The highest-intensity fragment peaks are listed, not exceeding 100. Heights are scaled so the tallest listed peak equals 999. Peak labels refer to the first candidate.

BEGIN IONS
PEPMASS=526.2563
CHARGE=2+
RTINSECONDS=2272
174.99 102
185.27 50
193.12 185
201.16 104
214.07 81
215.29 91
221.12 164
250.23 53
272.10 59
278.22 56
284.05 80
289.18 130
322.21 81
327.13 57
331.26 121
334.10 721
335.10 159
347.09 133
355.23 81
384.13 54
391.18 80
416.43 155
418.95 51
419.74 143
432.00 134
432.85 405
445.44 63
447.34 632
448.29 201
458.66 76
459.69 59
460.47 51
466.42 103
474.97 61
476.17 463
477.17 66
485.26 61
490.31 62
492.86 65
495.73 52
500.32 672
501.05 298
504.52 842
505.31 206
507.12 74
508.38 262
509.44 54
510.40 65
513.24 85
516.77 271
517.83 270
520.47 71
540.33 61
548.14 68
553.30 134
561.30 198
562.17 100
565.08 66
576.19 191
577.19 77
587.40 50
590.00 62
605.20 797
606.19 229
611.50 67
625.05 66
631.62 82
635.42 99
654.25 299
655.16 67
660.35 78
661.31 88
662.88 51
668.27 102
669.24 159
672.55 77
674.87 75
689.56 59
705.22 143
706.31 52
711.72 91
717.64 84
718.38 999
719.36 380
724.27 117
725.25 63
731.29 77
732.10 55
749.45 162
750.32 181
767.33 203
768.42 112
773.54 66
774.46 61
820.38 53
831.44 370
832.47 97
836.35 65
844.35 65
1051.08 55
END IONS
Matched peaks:
y1 +R: 174.99
y3 +DG: 347.09
y4 +E: 476.17
y5 +Q[Deamidated]: 605.20
y6 +L: 718.38
y7 +I: 831.44
y7++: 416.43
b2 +GY: 221.12
b3 +I: 334.10
b4 +L: 447.34
b5 +Q[Deamidated]: 576.19
b6 +E: 705.22
b7 +D: 820.38
y2-H2O: 214.07
a2: 193.12
b4 iso1: 448.29
y4 iso1: 477.17
b5 iso1: 577.19
y5 iso1: 606.19
b6 iso1: 706.31
y6 iso1: 719.36
y7 iso1: 832.47
Suggested sequence: GYILQ[Deamidated]EDGR
Assignment confidence: confident
Other contenders: none in contention
Modified residues: deamidation on Q5
Error: -0.1 ppm
Intensity explained: 40%
Bond coverage: 7 of 8
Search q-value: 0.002
Organism: Mus musculus
Observed mass: 1050.498 Da
Order not shown by the fragments: G1-Y2

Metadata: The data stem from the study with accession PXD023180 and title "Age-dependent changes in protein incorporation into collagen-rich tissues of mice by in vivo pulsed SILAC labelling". Sample species: Mus musculus. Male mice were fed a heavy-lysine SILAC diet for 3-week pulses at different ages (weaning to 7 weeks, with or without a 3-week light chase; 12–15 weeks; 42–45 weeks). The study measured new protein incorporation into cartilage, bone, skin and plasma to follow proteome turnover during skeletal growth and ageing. Recorded for this sample: treatment: pulsed SILAC heavy lysine diet. Protein cleavage by trypsin. MS2 fragmentation method: CID. Fragment masses are of low resolution, good to about 0.5 m/z.